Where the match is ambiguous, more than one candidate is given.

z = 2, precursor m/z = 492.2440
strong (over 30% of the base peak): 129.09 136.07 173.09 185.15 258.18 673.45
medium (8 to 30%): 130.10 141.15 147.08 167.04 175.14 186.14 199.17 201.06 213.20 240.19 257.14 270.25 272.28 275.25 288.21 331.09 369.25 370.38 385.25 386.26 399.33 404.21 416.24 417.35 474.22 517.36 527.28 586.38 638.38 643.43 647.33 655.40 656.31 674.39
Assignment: VISS[Phospho]IEQK - 55%; VLSS[Phospho]IEQK - 30%; VLS[Phospho]SIEQK - 10%
Peaks accounted for for the leading candidate: 129.09 [y1-H2O] | 147.08 [y1] | 185.15 [a2] | 213.20 [b2] | 257.14 [y2-H2O] | 258.18 [y2-NH3] | 272.28 [a3] | 275.25 [y2] | 369.25 [b4-H3PO4] | 386.26 [y3-H2O or y6++] | 404.21 [y3] | 517.36 [y4] | 586.38 [y5-H3PO4] | 673.45 [y6-H3PO4] | 674.39 [y6-H3PO4 13C]

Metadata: Biological source: Mus musculus. What were the spectra measured on? Orbitrap Fusion Lumos. Fragment tolerance: 0.5 m/z.